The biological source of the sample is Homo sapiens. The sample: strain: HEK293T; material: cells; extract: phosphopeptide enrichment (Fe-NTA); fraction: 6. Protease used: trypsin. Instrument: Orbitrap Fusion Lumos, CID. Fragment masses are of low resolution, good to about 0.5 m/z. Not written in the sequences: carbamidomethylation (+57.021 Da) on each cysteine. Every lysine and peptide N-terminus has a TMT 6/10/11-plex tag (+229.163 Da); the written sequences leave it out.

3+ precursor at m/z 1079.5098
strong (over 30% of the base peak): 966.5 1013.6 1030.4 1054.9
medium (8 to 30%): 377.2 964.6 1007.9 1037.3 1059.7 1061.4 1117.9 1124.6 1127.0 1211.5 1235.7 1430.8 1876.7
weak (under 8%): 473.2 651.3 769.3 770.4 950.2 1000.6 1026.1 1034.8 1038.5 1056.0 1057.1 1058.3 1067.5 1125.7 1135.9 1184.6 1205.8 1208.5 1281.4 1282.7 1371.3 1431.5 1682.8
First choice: FPPPQELS[+79.9663]QDSFGSQASSAPSMTSSK [50%]; else FPPPQELSQDS[+79.9663]FGSQASSAPSMTSSK [25%]; else FPPPQELSQDSFGS[+79.9663]QASSAPSMTSSK [15%]
Same sequence; the site is what is uncertain.
Protein match: AT-rich interactive domain-containing protein 1A (ARID1A, O14497)
Residues: 597-622
Organism: Homo sapiens
Observed mass: 3235.508 Da
Interpreted peaks, assuming the first:
b1: 377.2
y4: 651.3
b16-H3PO4++: 964.6
y7: 966.5
b16++: 1013.6
y8: 1037.3
b17++: 1057.1
y9: 1124.6
y9 isotope: 1125.7
b19-H2O++: 1127.0
b20++: 1184.6
b8: 1205.8
y10: 1211.5
b9-H3PO4: 1235.7
y11: 1282.7
y25++ or b10-H2O: 1430.8
b12: 1682.8